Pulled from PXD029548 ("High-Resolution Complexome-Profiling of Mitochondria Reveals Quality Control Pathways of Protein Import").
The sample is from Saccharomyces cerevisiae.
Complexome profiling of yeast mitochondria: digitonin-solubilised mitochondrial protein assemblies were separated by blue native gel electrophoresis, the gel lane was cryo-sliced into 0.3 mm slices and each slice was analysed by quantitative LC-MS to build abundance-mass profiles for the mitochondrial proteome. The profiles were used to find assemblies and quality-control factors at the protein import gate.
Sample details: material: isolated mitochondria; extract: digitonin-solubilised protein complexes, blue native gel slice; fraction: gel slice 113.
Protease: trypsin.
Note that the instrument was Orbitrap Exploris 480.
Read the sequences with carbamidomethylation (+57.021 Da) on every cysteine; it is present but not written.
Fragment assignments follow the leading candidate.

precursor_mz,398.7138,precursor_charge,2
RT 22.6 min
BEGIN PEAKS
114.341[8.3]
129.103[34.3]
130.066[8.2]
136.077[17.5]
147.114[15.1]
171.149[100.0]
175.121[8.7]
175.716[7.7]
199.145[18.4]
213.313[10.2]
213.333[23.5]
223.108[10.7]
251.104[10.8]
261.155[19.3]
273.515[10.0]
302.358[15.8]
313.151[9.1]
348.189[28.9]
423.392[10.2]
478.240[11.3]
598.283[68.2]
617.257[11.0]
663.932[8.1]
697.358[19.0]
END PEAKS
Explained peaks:
ion	m/z
y1-H2O+	129.103
immonium Y	136.077
y1+	147.114
a2+	171.149
b2+	199.145
int. SY-CO	223.108
int. SY	251.104
y2+	261.155
y3+	348.189
y5+	598.283
y6+	697.358
Peptide call: VVSYSNK
How sure: secure, 99%
Modifications: none
Molecular formula: C35H57N9O12
Theoretical neutral mass: 795.4127 Da
Mass error: +0.5 ppm
Explained intensity: 71%
Cleavages seen: 5 of 6
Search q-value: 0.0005
Protein: Small ribosomal subunit protein mS29 (RSM23, Q01163)
Protein's organism: Saccharomyces cerevisiae
Measured neutral mass: 795.413 Da
Stretches of unproven order: S3-Y4